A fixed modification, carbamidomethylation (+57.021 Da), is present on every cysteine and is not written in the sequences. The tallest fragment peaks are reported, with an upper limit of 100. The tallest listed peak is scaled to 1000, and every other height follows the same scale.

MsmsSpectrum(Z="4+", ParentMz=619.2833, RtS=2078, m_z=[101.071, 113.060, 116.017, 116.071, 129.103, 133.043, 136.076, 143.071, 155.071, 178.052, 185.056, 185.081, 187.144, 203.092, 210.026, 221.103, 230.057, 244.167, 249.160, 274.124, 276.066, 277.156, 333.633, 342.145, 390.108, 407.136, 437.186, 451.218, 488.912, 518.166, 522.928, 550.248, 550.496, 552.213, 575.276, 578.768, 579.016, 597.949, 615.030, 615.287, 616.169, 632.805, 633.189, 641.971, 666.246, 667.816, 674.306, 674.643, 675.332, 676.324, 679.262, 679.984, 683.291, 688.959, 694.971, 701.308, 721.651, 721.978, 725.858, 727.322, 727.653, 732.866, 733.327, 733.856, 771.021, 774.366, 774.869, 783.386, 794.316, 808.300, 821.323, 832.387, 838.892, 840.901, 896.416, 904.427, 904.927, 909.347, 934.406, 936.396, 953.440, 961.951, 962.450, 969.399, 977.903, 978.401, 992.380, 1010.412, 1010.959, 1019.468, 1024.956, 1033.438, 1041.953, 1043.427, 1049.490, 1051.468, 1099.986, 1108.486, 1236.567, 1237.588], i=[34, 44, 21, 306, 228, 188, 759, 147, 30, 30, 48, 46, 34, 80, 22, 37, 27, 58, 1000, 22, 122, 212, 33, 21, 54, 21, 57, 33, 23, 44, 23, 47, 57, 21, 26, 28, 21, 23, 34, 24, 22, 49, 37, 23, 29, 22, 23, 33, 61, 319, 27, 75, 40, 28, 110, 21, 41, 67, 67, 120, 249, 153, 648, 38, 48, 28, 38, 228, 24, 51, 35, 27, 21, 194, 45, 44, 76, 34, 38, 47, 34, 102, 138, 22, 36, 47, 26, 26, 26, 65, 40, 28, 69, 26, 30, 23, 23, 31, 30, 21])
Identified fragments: 116.071 is y1, 244.167 is y2, 679.262 is y5, 808.300 is y6, 936.396 is y7, 1049.490 is y8, 632.805 is y10^2+, 676.324 is y11^2+, 451.218 is y11^3+, 732.866 is y12^2+, 488.912 is y12^3+, 783.386 is y13^2+, 840.901 is y14^2+, 904.927 is y15^2+, 961.951 is y16^2+, 1019.468 is y17^2+, 679.984 is y17^3+, 733.327 is y18^3+, 550.248 is y18^4+, 771.021 is y19^3+, 277.156 is b2, 437.186 is b3, 552.213 is b4, 794.316 is b6, 909.347 is b7, 667.816 is y11-NH3^2+, 774.869 is y13-NH3^2+, 832.387 is y14-NH3^2+, 896.416 is y15-NH3^2+, 953.440 is y16-NH3^2+, 1010.959 is y17-NH3^2+, 992.380 is b8-H2O, 249.160 is a2, 615.030 is prec-NH3^4+, 274.124 is int. IC, 276.066 is int. CD, 390.108 is int. CDN, 518.166 is int. CDNQ, 101.071 is Imm-Q, 133.043 is Imm-C(cam), 136.076 is Imm-Y, 550.496 is y18^4+ M+1, 962.450 is y16^2+ M+1
Putative peptide: YICDNQDTISSKLKECCDKP
Assignment confidence: confident
PTMs: only the fixed ones
Formula: C101H164N28O38S3
Precursor mass error: +4.7 ppm
Share of listed intensity explained: 68%
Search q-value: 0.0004
Organism: Bos taurus

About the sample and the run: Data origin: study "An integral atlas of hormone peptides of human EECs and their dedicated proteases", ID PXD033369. The sample material stems from Homo sapiens. Recorded for this sample: genotype: wild type. A protease was not used on the sample before the peptides were measured. Data were collected on Orbitrap Exploris 480.